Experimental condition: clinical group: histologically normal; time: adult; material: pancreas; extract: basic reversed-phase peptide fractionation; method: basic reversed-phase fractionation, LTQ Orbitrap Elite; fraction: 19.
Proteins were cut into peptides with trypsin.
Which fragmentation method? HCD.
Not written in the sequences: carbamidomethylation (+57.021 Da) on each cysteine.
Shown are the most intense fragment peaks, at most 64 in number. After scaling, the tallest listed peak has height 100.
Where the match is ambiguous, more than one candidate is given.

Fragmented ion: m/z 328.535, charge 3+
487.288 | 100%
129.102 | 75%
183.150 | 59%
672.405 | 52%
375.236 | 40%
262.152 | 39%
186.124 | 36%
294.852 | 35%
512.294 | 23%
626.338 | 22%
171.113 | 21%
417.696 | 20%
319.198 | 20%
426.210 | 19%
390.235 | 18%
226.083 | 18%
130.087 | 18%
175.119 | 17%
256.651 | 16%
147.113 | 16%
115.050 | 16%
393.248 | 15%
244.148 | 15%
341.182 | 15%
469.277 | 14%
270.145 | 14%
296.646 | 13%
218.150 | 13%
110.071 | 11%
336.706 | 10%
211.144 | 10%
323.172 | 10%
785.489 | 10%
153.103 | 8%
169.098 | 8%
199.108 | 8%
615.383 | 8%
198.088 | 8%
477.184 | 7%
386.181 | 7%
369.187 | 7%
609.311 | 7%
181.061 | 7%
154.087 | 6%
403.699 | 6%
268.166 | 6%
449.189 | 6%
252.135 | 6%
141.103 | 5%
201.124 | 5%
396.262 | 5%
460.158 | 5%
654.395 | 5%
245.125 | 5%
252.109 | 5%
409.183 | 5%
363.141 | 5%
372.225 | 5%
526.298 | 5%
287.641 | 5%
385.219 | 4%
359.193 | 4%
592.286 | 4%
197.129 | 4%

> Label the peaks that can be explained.
y1 +K	147.113
y2 +A	218.150
y3 +T	319.198
y4 +A	390.235
y5 +P	487.288
y5 2+	244.148
y6 +K	615.383
y7 +G	672.405
y7 2+	336.706
y8 +I	785.489
y8 2+	393.248
y9 3+ +P	294.852
b2 +TP	199.108
y1-H2O	129.102
y1-NH3	130.087
y2-NH3	201.124
y4-H2O	372.225
y5-H2O	469.277
y7-H2O	654.395
a2	171.113
int. PAT-H2O	252.135
int. PIG	268.166
int. PAT	270.145
int. PATA	341.182
int. PIGK	396.262

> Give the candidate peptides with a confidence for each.
TPIGKPATAK, 99%